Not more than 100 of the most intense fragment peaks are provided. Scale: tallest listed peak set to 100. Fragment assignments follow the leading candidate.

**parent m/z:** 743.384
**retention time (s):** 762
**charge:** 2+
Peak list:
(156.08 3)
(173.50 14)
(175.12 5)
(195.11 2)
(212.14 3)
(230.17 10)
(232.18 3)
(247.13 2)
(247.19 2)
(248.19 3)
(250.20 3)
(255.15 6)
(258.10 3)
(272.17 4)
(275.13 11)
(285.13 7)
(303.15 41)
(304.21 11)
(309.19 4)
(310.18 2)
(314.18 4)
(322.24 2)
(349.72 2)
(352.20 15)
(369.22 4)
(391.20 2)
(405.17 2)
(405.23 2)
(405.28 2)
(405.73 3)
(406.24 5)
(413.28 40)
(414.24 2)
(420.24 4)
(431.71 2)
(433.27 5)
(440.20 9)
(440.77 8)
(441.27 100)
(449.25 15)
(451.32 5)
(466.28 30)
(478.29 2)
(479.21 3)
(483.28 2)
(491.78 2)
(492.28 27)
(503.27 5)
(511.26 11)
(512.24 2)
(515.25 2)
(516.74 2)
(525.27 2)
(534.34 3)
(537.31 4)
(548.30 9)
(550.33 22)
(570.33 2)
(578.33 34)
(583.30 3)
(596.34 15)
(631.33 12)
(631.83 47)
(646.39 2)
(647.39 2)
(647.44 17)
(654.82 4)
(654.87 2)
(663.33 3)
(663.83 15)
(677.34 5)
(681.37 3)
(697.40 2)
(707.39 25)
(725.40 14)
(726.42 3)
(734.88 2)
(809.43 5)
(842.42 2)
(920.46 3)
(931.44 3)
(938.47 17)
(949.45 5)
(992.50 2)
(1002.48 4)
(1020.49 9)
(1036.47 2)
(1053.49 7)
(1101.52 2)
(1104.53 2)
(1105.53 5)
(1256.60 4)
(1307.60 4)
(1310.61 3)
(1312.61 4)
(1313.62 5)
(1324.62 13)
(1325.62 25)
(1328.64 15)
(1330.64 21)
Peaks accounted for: y(1) 175.12, y(2)-17 255.15, y(2) 272.17, y(3)-17 352.20, y(3) 369.22, a(1) 405.28, b(1) 433.27, y(4)-17 449.25, y(4) 466.28, y(5) 537.31, b(2) 548.30, b(3) 677.34, y(7) 681.37, parent-17^2+ 734.88, y(8) 809.43, y(9)-18 920.46, b(6)-18 931.44, y(9) 938.47, b(6) 949.45, a(7) 992.50, b(7)-18 1002.48, b(7) 1020.49, y(10)-17 1036.47, y(10) 1053.49
Ranked matches:
1. [+304.2071]-QDEQGSAPPPR, high
Chemical formula: C56[13C]7H101N17[15N]2O22
Monoisotopic mass: 1484.7544 Da
Cleavages seen: 9 of 10
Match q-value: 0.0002
Protein: Tankyrase 1 binding protein 1 (Tnks1bp1, D3ZF26)
Protein's organism: Rattus norvegicus
Neutral mass: 1484.753 Da

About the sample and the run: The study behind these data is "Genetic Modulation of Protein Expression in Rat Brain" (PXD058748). The sample was prepared from Rattus norvegicus. Sample details: material: whole brain. Proteins were digested with trypsin. Fragmentation: HCD; instrument: Orbitrap Fusion.